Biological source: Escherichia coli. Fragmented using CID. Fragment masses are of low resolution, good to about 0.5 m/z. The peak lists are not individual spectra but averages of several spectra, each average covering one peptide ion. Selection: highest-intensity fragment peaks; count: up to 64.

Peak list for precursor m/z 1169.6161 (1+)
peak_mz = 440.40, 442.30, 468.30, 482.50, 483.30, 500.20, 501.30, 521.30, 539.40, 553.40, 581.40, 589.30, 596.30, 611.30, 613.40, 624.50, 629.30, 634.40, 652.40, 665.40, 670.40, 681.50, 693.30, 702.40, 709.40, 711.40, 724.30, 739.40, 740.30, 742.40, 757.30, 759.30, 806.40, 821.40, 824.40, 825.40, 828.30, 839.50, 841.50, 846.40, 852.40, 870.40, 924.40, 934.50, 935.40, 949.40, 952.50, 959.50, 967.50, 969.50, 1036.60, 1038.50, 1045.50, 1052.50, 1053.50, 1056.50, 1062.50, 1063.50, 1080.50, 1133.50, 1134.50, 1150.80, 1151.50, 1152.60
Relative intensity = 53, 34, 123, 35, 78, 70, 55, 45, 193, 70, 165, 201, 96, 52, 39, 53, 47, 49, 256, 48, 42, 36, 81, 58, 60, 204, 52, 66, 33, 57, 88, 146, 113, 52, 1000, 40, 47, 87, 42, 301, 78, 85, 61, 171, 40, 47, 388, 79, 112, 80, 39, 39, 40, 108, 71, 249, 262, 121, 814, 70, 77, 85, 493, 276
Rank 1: IPISGIAGDQQA - very strong, 99%
Mods: none
Chemical formula: C50H84N14O18
Monoisotopic mass: 1168.6088 Da
Protein match: Glycerol kinase (glpK, P0A6F3)
Organism: Escherichia coli
Order not fixed by the main ion series: P2-I3, G8-D9
Interpreted peaks: 468.30 b5 | 581.40 b6 | 589.30 y6 | 634.40 b7-H2O | 652.40 b7 | 759.30 y8 | 806.40 b9-H2O | 824.40 b9 | 825.40 b9 iso1 | 846.40 y9 | 934.50 b10-H2O | 935.40 b10-H2O iso1 | 952.50 b10 | 1052.50 a11 | 1056.50 y11 | 1062.50 b11-H2O | 1063.50 b11-H2O iso1 | 1080.50 b11 | 1151.50 p-H2O